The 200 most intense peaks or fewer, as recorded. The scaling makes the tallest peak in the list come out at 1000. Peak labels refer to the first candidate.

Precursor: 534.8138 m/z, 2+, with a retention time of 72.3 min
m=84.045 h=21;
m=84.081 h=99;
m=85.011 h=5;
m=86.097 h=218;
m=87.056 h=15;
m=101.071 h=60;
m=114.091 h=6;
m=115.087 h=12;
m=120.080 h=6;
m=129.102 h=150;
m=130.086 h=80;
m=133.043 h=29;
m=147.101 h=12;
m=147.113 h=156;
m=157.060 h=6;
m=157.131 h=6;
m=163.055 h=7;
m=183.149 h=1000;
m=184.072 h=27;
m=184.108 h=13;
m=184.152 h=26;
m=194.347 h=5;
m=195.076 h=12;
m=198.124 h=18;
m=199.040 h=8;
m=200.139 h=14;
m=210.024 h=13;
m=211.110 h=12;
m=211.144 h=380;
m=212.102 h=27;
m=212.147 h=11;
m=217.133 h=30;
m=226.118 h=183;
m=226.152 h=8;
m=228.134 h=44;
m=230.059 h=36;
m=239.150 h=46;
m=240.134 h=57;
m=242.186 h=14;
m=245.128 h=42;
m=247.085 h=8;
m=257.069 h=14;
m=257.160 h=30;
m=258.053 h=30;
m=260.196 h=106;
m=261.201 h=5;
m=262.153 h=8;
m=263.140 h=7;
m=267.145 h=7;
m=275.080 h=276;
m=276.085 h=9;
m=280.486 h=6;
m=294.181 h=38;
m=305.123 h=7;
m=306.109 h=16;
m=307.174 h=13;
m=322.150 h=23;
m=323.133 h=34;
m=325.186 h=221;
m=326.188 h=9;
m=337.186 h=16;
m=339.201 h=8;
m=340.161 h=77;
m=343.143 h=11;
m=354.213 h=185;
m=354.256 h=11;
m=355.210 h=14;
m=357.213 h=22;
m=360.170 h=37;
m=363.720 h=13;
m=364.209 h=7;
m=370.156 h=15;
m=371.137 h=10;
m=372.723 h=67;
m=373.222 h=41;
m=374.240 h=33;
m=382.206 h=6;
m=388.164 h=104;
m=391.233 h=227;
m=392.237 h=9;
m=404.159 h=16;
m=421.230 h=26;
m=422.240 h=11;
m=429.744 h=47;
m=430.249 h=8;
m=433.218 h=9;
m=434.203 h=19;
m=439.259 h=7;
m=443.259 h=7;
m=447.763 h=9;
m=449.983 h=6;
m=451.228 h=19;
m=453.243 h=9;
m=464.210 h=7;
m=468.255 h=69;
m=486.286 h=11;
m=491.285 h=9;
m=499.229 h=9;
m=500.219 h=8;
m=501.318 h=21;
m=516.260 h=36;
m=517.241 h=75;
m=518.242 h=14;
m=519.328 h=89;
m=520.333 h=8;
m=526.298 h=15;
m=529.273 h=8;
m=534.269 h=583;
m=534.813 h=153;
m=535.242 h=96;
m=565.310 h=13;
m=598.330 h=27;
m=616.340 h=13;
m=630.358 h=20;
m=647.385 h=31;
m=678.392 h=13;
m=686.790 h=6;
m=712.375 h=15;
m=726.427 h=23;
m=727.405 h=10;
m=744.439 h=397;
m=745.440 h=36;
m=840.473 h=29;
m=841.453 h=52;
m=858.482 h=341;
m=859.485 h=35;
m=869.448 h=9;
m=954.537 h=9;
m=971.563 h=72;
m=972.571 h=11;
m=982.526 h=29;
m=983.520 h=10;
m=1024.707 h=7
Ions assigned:
147.113 → y1
294.181 → y2
391.233 → y3
519.328 → y4
647.385 → y5
744.439 → y6
372.723 → y6^2
858.482 → y7
429.744 → y7^2
971.563 → y8
486.286 → y8^2
211.144 → b2
325.186 → b3
422.240 → b4
678.392 → b6
129.102 → y1-18
130.086 → y1-17
373.222 → y3-18
501.318 → y4-18
630.358 → y5-17
727.405 → y6-17
364.209 → y6-17^2
841.453 → y7-17
421.230 → y7-17^2
954.537 → y8-17
307.174 → b3-18
453.243 → b8-17^2
183.149 → a2
526.298 → p-17^2
534.813 → p^2
184.108 → int NP-28
198.124 → int PQ-28
200.139 → int IN-28
212.102 → int NP
217.133 → int PF-28
226.118 → int PQ
226.152 → int KP
228.134 → int IN
245.128 → int PF
257.160 → int QK
340.161 → int NPQ
354.213 → int PQK
468.255 → int NPQK
598.330 → int PQKPF
84.045 → imm. Q-17
84.081 → imm. K-17
86.097 → imm. L/I
87.056 → imm. N
101.071 → imm. Q
120.080 → imm. F
184.152 → a2+i
212.147 → b2+i
326.188 → b3+i
392.237 → y3+i
430.249 → y7^2+i
520.333 → y4+i
745.440 → y6+i
859.485 → y7+i
972.571 → y8+i
Possible sequences: {"PINPQKPFK": "99%"}
Modified residues: none
Formula: C51H81N13O12
Monoisotopic mass: 1067.6128 Da
Matched intensity: 69%
Bonds covered: 8 of 8
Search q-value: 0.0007
Order not shown by the fragments: none

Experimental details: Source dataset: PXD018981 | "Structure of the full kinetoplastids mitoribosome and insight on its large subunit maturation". The study covers Leishmania tarentolae and Trypanosoma cruzi cruzi. Enzyme used for proteolysis: trypsin. Measured on Q Exactive.